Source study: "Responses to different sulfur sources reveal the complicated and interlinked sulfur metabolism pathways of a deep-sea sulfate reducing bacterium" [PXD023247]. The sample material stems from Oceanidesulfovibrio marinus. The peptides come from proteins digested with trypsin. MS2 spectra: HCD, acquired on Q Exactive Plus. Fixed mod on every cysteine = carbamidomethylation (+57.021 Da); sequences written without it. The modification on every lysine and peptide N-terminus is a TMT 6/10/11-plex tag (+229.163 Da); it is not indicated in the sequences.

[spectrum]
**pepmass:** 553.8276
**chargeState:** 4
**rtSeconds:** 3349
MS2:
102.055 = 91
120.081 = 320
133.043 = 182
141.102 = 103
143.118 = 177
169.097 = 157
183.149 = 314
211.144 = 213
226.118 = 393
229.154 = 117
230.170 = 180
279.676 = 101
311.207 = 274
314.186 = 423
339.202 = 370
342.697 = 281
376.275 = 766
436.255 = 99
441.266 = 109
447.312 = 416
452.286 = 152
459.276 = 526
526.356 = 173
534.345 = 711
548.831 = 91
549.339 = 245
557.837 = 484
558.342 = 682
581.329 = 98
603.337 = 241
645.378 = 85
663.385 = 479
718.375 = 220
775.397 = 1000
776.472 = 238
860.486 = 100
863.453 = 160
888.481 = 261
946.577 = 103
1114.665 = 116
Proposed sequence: TGAVCGIPLPAGLLESAK
Match probability: 99%
Monoisotopic mass: 2211.2703 Da; Error: +5.0 ppm; Matched intensity: 80%; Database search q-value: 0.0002; From protein: Phosphoribosylaminoimidazole-succinocarboxamide synthase (purC, A0ABX6NNK1); Location: 129-146; Species: Oceanidesulfovibrio marinus
Marked peaks:
775.397 → b6
376.275 → y1
534.345 → y3
558.342 → b4
459.276 → b3
557.837 → y9^2
663.385 → y4
447.312 → y2
226.118 → PAG internal
339.202 → LPAG internal
183.149 → IP-CO internal
888.481 → b7
549.339 → PLPAGL internal
776.472 → y5
718.375 → b5
211.144 → IP internal
133.043 → imm. C(cam)
230.170 → tag ion
169.097 → PA internal
452.286 → PAGLL internal
1114.665 → y9
441.266 → b3-H2O
141.102 → PA-CO internal
946.577 → y7
860.486 → a7
436.255 → PLPAG internal
581.329 → PAGLLE internal
102.055 → imm. E
548.831 → y9-H2O^2
645.378 → y4-H2O